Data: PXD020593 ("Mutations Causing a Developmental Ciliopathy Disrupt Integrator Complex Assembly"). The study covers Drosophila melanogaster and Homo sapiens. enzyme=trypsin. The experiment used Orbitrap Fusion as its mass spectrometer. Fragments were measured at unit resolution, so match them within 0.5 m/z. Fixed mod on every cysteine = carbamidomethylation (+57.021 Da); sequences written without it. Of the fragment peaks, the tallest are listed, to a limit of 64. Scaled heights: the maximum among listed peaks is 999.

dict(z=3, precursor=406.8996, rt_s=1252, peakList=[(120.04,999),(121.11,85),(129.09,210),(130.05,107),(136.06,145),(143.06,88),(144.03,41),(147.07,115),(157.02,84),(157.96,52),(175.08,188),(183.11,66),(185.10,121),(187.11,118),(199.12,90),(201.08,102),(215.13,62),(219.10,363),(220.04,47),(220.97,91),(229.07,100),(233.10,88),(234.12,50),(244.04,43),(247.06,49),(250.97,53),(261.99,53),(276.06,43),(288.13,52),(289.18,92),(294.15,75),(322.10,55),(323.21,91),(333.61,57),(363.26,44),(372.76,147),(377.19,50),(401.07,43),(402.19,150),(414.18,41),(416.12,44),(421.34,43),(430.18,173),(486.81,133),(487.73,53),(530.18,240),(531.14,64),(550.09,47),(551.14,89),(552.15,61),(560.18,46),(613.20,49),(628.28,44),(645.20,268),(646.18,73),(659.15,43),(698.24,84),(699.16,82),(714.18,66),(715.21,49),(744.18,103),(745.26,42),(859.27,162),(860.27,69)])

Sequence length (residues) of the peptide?
Length: 10 residues.

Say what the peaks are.
120.04 (Imm-F); 157.02 (y1-H2O); 175.08 (y1); 219.10 (a2); 229.07 (b2-H2O); 247.06 (b2); 289.18 (y2); 323.21 (y5++); 372.76 (y6++); 402.19 (y3); 430.18 (y7++); 486.81 (y8++); 530.18 (y4); 531.14 (y4 13C); 645.20 (y5); 646.18 (y5 13C); 744.18 (y6); 745.26 (y6 13C); 859.27 (y7); 860.27 (y7 13C)

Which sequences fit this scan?
FVLDVDKLNR
Posterior probability: 0.99

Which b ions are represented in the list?
b2.